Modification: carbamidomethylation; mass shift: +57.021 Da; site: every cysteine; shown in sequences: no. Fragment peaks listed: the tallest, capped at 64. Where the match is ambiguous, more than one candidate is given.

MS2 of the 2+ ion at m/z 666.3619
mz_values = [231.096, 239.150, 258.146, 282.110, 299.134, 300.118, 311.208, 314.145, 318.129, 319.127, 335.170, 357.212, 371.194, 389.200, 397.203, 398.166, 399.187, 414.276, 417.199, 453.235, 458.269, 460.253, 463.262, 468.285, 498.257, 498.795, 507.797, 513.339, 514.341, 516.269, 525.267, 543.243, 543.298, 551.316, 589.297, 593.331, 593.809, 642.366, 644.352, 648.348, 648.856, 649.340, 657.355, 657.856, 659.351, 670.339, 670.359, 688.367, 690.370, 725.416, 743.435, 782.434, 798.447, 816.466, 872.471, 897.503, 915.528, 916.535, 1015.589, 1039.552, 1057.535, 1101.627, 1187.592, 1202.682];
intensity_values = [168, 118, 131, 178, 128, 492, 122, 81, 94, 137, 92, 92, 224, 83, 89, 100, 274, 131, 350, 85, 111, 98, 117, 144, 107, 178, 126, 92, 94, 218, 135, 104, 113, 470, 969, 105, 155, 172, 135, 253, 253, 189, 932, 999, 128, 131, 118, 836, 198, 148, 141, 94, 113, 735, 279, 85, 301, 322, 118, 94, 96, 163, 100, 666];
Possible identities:
1. ETSVVKVEGQQK	very strong, 99%
Modified residues: none
Chemical formula: C56H98N16O21
Share of listed intensity explained: 71%
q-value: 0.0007
Protein match: TonB-linked outer membrane protein, SusC/RagA family (SAMN05444388_102376, A0A1M5J463)
Position in protein: 77-88
Protein's organism: Flavobacterium johnsoniae
Neutral mass: 1330.709 Da
Residues the ladder does not order: G9-Q10, Q11-K12
Peak labels: precursor-NH3++ at 657.856, y(5) at 589.297, precursor-H2O++ at 657.355, y(6) at 688.367, y(7) at 816.466, y(11) at 1202.682, b(3)-H2O at 300.118, y(10)++ at 551.316, b(4) at 417.199, y(8) 13C at 916.535, y(8) at 915.528, b(8) at 872.471, b(4)-H2O at 399.187, b(5) at 516.269, y(9)-H2O++ at 498.795, b(2) at 231.096, y(10) at 1101.627, b(7)-H2O at 725.416, b(7) at 743.435, b(6) at 644.352, y(2)-NH3 at 258.146, y(9)++ at 507.797, y(6)-H2O at 670.359, y(7)-H2O at 798.447, y(8)++ at 458.269, b(5)-H2O at 498.257, y(11)-NH3++ at 593.331, y(4) at 460.253, b(10) at 1057.535, b(3) at 318.129, b(10)-H2O at 1039.552, int(KVE) at 357.212, y(8)-H2O at 897.503, int(GQQ) at 314.145

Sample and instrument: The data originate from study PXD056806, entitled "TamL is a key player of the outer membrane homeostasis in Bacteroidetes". Biological source: Flavobacterium johnsoniae. Sample details: medium: CYE medium. Digestion protease: trypsin. MS instrument: timsTOF Pro.